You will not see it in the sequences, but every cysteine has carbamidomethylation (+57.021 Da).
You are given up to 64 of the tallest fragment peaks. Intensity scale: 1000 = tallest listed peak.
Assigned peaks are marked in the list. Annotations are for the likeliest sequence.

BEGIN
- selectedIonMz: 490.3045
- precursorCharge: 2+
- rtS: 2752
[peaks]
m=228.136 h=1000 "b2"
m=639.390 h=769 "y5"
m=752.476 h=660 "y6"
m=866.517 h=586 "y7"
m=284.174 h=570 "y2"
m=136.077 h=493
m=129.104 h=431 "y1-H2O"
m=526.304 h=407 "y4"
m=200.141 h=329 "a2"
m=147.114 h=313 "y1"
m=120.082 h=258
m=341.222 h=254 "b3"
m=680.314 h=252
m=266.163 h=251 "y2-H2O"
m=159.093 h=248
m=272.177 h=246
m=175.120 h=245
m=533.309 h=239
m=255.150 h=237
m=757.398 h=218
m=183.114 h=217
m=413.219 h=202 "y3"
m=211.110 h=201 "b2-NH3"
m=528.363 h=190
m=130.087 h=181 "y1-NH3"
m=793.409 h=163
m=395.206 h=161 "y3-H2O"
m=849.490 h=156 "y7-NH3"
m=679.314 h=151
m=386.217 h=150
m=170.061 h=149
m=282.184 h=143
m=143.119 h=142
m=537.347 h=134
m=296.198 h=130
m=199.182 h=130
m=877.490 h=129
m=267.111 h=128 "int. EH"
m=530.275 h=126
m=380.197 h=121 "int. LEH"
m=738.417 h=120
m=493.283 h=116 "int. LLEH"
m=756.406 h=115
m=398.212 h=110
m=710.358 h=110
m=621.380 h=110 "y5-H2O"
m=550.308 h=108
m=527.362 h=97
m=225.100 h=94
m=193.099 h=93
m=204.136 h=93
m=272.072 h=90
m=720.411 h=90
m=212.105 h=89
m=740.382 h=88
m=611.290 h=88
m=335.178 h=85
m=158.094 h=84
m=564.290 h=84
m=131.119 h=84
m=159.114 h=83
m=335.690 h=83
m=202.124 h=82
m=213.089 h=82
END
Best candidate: INILLEHK
Certainty: 0.99
Mods: none
Molecular formula: C45H78N12O12
Monoisotopic mass: 978.5862 Da
Mass error: +8.4 ppm
Intensity explained: 52%
Observed mass: 978.594 Da

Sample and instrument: The digesting enzyme was trypsin. MS/MS on Orbitrap Fusion Lumos, fragmentation by HCD.